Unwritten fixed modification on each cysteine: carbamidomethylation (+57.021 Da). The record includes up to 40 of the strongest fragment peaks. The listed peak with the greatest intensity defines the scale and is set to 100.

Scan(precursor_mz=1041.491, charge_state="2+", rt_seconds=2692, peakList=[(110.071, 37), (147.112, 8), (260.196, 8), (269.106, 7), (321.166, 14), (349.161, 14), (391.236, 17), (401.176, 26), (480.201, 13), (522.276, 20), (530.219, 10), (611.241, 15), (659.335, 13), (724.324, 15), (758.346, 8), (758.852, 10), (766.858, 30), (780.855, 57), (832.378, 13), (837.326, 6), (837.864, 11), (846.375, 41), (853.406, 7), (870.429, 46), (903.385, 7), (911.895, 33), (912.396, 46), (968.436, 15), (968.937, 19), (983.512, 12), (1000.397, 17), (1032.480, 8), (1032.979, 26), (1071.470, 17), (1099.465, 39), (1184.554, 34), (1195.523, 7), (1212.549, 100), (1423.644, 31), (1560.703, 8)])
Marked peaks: y1 +K 147.11, y2 +L 260.20, y3 +M 391.24, y4 +M 522.28, y5 +H 659.34, y7 +PN 870.43, y8 +L 983.51, b3 +RED 401.18, b4 +E 530.22, b8 1000.40, b9 +V 1099.47, b10 +L 1212.55, b12 +PN 1423.64, b13 +H 1560.70, b13^2 780.86, b14^2 +M 846.38, b15^2 +M 911.90, b16^2 +L 968.44, y7-NH3 853.41, b10-NH3 1195.52, b14-NH3^2 837.86, b15-NH3^2 903.39, a9 1071.47, a10 1184.55, p-H2O^2 1032.48, p-NH3^2 1032.98, int HM 269.11, int PNH 349.16, int PNHM 480.20, int PNHMM 611.24, int PNHMML 724.32, imm. H 110.07, b15^2+i 912.40, b16^2+i 968.94
Sequence: REDESYGYVLPNHMMLK
Match probability: 99%
Mods: none; Formula: C91H140N24O28S2; Calculated monoisotopic mass: 2080.9710 Da; Matched intensity: 91%; Bonds covered: 10 of 16; From protein: Exosome complex component 10 (EXOSC10, Q01780); Protein's organism: Homo sapiens; Neutral mass: 2080.967 Da

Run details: Species of origin: Homo sapiens. The sample: strain: HEK293; material: cells; extract: total proteome; method: SILAC labelling; fraction: 05. For digestion, trypsin was used. Tandem mass spectra were obtained by HCD.